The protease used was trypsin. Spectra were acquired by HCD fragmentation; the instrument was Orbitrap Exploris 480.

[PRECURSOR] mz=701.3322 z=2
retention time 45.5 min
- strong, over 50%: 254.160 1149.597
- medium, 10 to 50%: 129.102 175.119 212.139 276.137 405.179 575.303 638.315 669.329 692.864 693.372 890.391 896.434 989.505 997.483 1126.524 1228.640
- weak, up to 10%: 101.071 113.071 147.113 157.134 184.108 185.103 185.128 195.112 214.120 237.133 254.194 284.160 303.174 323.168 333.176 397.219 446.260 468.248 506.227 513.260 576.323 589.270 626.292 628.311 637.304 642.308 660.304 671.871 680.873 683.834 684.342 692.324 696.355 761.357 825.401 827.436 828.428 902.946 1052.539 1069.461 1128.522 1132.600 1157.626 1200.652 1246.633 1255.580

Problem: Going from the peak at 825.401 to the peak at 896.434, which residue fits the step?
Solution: The peaks are 71.033 apart, matching alanine (A) with residue mass 71.037.

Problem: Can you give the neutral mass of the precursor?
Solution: By the relation M = (m/z − 1.00728) × 2, M is 1400.650 Da.

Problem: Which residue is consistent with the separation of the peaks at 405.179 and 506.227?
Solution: Gap of 101.048 observed, consistent with residue mass 101.048 for threonine (T).

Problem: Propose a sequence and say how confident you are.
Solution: M(ox)KETAESYLGEK [secure, 99%]

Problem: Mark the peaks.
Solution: 147.113 = y1; 333.176 = y3; 446.260 = y4; 696.355 = y6; 825.401 = y7; 896.434 = y8; 997.483 = y9; 276.137 = b2; 405.179 = b3; 506.227 = b4; 129.102 = y1-H2O; 212.139 = b2-CH4SO; 669.329 = parent-CH4SO²⁺; 692.324 = parent-H2O²⁺
Probably co-isolated: ALDNVETANGDQR, 2+, precursor 701.83. Ions: 175.119 = y1; 185.128 = b2; 589.270 = y5; 642.308 = b6; 660.304 = y6; 761.357 = y7; 890.391 = y8